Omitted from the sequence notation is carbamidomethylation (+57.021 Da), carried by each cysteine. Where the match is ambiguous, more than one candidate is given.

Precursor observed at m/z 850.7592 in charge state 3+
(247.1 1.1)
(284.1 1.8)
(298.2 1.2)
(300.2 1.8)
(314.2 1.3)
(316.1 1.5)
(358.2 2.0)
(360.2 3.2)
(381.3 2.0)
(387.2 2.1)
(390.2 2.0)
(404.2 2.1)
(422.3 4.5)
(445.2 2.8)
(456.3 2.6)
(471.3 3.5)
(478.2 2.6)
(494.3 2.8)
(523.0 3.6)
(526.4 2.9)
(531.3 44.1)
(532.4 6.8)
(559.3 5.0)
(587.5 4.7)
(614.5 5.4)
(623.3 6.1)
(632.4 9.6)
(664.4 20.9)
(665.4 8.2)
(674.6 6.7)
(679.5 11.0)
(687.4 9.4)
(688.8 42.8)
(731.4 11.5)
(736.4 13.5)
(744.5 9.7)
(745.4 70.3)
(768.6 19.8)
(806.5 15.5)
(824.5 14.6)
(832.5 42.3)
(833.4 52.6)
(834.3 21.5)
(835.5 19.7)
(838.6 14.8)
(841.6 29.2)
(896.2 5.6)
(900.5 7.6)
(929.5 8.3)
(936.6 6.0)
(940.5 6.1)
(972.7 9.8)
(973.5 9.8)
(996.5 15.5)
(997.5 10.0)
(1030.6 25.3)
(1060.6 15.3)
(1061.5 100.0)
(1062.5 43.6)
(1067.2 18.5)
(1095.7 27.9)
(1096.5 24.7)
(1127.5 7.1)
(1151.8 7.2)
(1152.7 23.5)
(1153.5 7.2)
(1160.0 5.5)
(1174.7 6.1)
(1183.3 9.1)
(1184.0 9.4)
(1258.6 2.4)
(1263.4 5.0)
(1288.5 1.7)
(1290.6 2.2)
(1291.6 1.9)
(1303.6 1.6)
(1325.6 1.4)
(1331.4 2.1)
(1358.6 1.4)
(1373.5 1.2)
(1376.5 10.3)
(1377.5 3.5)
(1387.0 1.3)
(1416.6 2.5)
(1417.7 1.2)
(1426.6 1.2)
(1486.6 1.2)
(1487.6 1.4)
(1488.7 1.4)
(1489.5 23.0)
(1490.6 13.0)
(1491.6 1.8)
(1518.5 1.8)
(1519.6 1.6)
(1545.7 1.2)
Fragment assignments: y3 445.2, b4 526.4, y8 2+ 531.3, y4 559.3, b10-H2O 2+ 623.3, b10 2+ 632.4, b11 2+ 688.8, b12-H2O 2+ 736.4, b12 2+ 745.4, b16 2+ 996.5, y17-H2O 2+ 1060.6, y8 1061.5, y8 M+1 1062.5, b19 2+ or y19-H2O 2+ 1183.3, b10 1263.4, b11 1376.5, b11 M+1 1377.5, y11 1416.6, y11 M+1 1417.7, b12 1489.5, b12 M+1 1490.6
Top hit: R(+10)VFIMDSCDELIPEYLNFIR(+10) (prob. 99%)
Modified residues: a heavy SILAC label on R1 and a heavy SILAC label on R20
Molecular formula: C102[13C]12H176N20[15N]8O33S2
Precursor error: -0.1 ppm
Explained intensity: 41%
Cleavages seen: 7 of 19
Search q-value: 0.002
Protein: Heat shock protein HSP 90-beta (HSP90AB1, P08238)
Location: 359-378
Protein's organism: Homo sapiens

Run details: The specimen is from Homo sapiens. Sample conditions: strain: 293T; material: cell lysate; extract: streptavidin affinity purification. Protein digestion was performed with trypsin. The data come from LTQ Orbitrap Velos. Low-resolution MS/MS; allow 0.5 m/z on fragment masses.